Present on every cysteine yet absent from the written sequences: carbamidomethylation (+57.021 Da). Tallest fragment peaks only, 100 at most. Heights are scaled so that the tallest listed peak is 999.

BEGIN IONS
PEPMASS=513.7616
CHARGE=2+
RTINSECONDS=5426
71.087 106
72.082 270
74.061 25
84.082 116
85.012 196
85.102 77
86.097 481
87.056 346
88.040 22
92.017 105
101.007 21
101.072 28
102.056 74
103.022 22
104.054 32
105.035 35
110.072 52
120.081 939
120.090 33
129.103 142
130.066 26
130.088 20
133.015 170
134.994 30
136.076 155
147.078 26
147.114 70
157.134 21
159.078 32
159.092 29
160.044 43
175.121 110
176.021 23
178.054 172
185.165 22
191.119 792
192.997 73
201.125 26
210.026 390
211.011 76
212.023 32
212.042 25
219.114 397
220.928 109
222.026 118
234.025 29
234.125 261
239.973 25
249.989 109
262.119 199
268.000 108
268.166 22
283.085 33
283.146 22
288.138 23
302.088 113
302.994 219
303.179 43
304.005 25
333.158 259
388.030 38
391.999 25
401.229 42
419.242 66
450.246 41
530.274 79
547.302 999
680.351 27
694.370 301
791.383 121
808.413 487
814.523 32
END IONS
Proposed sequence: AFNFPFRQ [99%]
Modifications: none | Molecular formula: C50H67N13O11 | Cleavages seen: 6 of 7 | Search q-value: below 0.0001 | Residues the ladder does not order: A1-F2
What each peak is: 87.056 imm. N; 101.072 imm. Q; 120.081 imm. F; 147.078 y1; 191.119 a2; 219.114 b2; 234.125 int. FN-CO; 262.119 int. FN; 303.179 y2; 333.158 b3; 401.229 int. PFR; 450.246 y3; 530.274 y4-NH3; 547.302 y4; 694.370 y5; 791.383 y6-NH3; 808.413 y6

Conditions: The digestion used trypsin. MS used: Q Exactive.